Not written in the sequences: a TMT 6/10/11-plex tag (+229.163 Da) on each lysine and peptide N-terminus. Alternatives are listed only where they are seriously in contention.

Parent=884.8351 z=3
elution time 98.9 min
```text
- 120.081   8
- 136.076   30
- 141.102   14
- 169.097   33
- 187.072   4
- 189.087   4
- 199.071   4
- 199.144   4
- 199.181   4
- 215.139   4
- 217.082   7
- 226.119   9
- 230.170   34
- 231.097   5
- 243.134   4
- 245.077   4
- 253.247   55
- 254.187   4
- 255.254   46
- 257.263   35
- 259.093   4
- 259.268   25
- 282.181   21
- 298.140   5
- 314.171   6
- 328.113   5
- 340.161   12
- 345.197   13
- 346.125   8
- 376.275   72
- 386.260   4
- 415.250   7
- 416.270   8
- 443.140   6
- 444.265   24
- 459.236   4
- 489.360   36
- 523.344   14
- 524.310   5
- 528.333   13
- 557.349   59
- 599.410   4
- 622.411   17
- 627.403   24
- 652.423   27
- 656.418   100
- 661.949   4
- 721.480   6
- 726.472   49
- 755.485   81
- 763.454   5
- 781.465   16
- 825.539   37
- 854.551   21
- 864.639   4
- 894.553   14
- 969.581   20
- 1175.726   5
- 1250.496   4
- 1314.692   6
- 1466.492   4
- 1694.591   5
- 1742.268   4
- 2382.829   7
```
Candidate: DVLVVVDTEDYPALLEYLK (99%)
Theoretical neutral mass: 2651.4715 Da | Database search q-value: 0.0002 | Protein: MGS-like domain-containing protein (KIW84_056180, A0A9D5AKZ2) | Location: 218-236 | Species: Pisum sativum | Measured neutral mass: 2651.483 Da | Order not fixed by the main ion series: T8-D10, P12-L14
Marked peaks:
* 376.275 = y1
* 489.360 = y2
* 652.423 = y3
* 781.465 = y4
* 894.553 = y5
* 1175.726 = y8
* 345.197 = b1
* 444.265 = b2
* 557.349 = b3
* 656.418 = b4
* 755.485 = b5
* 854.551 = b6
* 969.581 = b7
* 1314.692 = b10
* 763.454 = y4-H2O
* 416.270 = a2
* 141.102 = int. PA-CO
* 169.097 = int. PA
* 189.087 = int. DT-CO
* 199.071 = int. DT-H2O
* 199.144 = int. VV
* 215.139 = int. LE-CO
* 217.082 = int. DT
* 231.097 = int. TE
* 243.134 = int. LE
* 245.077 = int. ED
* 282.181 = int. PAL
* 314.171 = int. VVD
* 328.113 = int. DTE-H2O
* 346.125 = int. DTE
* 524.310 = int. PALLE
* 136.076 = imm. Y
* 230.170 = whole tag

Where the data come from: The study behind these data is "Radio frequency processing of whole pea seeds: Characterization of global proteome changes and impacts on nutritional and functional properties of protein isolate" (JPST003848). Sample organism: Lathyrus oleraceus subsp. oleraceus. Digestion was done with trypsin. Data acquired on Q Exactive.